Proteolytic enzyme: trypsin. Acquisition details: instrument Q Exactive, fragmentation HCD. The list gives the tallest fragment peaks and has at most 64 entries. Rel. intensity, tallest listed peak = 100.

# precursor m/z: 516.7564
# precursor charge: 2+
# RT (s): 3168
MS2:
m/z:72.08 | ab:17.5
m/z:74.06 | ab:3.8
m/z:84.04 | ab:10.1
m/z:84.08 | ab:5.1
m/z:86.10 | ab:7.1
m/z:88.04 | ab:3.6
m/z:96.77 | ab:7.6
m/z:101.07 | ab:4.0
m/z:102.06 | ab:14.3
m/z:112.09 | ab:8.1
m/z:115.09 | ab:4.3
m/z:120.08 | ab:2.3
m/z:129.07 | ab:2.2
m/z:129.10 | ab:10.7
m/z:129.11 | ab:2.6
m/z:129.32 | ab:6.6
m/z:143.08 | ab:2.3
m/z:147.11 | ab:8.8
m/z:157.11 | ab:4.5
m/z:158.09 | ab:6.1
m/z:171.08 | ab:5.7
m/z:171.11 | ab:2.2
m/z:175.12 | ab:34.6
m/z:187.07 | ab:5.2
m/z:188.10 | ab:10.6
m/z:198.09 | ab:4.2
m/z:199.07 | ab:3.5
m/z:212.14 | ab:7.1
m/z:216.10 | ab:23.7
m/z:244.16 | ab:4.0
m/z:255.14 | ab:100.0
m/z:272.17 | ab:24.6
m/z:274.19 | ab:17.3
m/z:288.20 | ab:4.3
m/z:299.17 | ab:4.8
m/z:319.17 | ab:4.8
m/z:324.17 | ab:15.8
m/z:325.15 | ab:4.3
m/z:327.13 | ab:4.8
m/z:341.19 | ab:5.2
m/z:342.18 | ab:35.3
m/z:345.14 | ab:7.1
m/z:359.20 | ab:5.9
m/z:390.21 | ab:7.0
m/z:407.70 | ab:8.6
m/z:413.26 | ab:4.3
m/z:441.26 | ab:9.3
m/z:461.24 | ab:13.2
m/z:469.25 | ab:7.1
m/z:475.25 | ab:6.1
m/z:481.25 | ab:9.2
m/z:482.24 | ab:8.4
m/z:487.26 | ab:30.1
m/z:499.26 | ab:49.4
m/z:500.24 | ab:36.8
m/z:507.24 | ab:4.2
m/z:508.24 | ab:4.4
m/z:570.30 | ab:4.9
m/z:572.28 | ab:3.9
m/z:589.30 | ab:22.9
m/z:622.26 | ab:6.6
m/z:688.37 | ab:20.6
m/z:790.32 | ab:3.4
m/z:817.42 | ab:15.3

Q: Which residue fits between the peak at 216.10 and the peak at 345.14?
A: Gap: 129.04 | Match: glutamate (E) | Residue mass: 129.04

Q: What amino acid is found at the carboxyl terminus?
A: Arginine [R].

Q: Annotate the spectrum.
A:
mz,ion
175.12,y1
216.10,b2
589.30,y6
688.37,y7
72.08,imm V
817.42,y8
102.06,imm E
461.24,y5
188.10,a2
84.04,imm E-H2O
112.09,imm R-NH3
345.14,b3
390.21,y4
158.09,y1-NH3
319.17,y3
327.13,b3-H2O
299.17,VQA internal
157.11,y1-H2O
508.24,parent-NH3(2+)
198.09,b2-H2O
101.07,imm Q
572.28,y6-NH3
74.06,imm T
199.07,b2-NH3
129.11,imm R

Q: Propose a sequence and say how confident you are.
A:
- NTEVQAASGR: near certain

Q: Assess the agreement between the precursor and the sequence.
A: Error -1.3 ppm vs. calculated m/z 516.7571.

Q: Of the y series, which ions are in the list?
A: y1, y3, y4, y5, y6, y7 and y8.

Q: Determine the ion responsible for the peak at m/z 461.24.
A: The identity of the m/z 461.24 peak is y5: the last 5 residues (AASGR), charge 1+.